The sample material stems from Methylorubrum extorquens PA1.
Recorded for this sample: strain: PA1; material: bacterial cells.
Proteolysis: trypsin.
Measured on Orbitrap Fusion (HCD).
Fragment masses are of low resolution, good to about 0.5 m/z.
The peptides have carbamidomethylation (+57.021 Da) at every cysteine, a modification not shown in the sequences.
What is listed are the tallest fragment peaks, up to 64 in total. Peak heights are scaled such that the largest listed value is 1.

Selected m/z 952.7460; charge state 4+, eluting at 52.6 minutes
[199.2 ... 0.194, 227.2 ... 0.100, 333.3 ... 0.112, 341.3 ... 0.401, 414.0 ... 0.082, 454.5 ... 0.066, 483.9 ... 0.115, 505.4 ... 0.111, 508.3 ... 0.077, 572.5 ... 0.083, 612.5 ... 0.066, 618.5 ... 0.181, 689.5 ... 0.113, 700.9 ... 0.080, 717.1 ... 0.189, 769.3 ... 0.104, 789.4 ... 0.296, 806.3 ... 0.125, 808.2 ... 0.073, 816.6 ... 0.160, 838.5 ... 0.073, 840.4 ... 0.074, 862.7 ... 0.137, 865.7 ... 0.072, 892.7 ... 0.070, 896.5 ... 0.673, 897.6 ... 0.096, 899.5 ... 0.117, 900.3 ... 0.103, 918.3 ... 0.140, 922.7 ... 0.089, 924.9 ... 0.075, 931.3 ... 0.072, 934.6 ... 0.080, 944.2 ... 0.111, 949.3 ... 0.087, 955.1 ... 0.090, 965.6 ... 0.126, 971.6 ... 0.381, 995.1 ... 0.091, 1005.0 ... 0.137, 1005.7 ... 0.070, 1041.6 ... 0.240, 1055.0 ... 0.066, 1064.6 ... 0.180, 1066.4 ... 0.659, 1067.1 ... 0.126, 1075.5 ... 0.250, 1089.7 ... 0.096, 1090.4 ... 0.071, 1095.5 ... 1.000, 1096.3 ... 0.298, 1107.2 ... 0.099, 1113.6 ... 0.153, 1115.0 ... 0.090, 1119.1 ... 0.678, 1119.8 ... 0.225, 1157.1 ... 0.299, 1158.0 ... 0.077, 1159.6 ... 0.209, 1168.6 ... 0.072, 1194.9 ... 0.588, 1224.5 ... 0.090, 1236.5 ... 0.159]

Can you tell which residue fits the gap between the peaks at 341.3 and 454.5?
They sit 113.2 apart, and that matches leucine or isoleucine (L/I) (residue mass 113.1).

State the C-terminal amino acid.
Arginine, i.e. R.

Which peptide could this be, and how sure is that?
1. IINLASGQVSIQHGLKGPNHAVVTACSTGAHAIGDASR 99%

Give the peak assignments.
y3+ at 333.3 | y5+ at 505.4 | y6+ at 618.5 | y7+ at 689.5 | y22++ at 1075.5 | y22+++ at 717.1 | y25+++ at 816.6 | y32+++ at 1066.4 | y33+++ at 1095.5 | y34+++ at 1119.1 | y36+++ at 1194.9 | b2+ at 227.2 | b3+ at 341.3 | b4+ at 454.5 | b6+ at 612.5 | b9+ at 896.5 | b30+++ at 995.1 | b5-NH3+ at 508.3 | a2+ at 199.2 | y29+++ or b29+++ at 971.6 | b12+ or y25++ at 1224.5